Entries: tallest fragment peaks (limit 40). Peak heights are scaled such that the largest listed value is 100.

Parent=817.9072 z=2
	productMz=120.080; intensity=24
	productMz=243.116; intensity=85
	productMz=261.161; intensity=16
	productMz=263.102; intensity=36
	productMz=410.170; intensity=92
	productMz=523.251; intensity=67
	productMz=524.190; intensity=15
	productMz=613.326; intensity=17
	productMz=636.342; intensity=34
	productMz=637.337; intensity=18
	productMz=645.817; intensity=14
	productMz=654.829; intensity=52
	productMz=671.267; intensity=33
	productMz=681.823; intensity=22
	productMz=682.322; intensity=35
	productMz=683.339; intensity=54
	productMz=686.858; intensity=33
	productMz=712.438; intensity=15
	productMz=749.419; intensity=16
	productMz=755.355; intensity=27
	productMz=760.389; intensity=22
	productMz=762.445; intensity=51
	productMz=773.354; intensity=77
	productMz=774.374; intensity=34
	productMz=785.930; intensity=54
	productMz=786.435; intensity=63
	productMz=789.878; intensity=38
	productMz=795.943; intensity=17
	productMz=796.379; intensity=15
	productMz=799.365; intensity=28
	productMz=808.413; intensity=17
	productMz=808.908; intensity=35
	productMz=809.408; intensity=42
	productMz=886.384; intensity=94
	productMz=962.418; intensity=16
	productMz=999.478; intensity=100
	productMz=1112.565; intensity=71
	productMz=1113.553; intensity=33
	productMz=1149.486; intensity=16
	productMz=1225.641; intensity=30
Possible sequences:
#1 DFFLLLSKFGC[+57.0215]C[+57.0215]K (0.99)
Modifications: carbamidomethylation on C11 and carbamidomethylation on C12 | Elemental formula: C76H115N17O19S2 | Error: +0.1 ppm | Matched intensity: 52%
Identified fragments: imm(F) 120.080 | internal FL 261.161 | b2 263.102 | b3 410.170 | b4 523.251 | y4 524.190 | y10²⁺ 613.326 | b5 636.342 | y5 671.267 | y11²⁺ 686.858 | b6 749.419 | y12²⁺ 760.389 | y6 799.365 | prec-H2O²⁺ 808.908 | prec-NH3²⁺ 809.408 | y7 886.384 | y8 999.478 | y9 1112.565 | y10 1225.641

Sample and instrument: Sample details: run type: standard. Fragmentation | HCD. Sample: chemically synthesised peptides.